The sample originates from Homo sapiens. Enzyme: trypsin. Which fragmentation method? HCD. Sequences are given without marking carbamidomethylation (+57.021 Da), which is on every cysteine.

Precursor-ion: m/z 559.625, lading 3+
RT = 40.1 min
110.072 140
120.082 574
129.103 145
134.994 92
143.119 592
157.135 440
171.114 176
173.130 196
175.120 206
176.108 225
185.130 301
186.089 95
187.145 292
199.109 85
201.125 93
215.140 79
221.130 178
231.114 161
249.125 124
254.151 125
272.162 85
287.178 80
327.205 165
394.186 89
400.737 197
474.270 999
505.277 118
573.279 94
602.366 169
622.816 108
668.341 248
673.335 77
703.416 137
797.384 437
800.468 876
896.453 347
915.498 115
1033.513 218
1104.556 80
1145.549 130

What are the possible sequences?
LAFTVDDN[Deamidated]PTKPTTR (prob. 0.99)

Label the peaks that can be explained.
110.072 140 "unknown"
120.082 574 "imm F"
129.103 145 "unknown"
134.994 92 "unknown"
143.119 592 "unknown"
157.135 440 "a2"
171.114 176 "internal PT-CO"
173.130 196 "internal TV-CO"
175.120 206 "y1"
176.108 225 "unknown"
185.130 301 "b2"
186.089 95 "unknown"
187.145 292 "unknown"
199.109 85 "internal PT"
201.125 93 "internal TV"
215.140 79 "unknown"
221.130 178 "internal FT-CO"
231.114 161 "internal FT-H2O"
249.125 124 "internal FT"
254.151 125 "unknown"
272.162 85 "unknown"
287.178 80 "unknown"
327.205 165 "internal PTK"
394.186 89 "unknown"
400.737 197 "y7++"
474.270 999 "y4"
505.277 118 "unknown"
573.279 94 "y10++"
602.366 169 "y5"
622.816 108 "y11++"
668.341 248 "unknown"
673.335 77 "y12++"
703.416 137 "y6"
797.384 437 "unknown"
800.468 876 "y7"
896.453 347 "unknown"
915.498 115 "y8"
1033.513 218 "unknown"
1104.556 80 "unknown"
1145.549 130 "y10"

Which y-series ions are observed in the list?
y1, y4, y5, y6, y7, y8, y10, y11 and y12.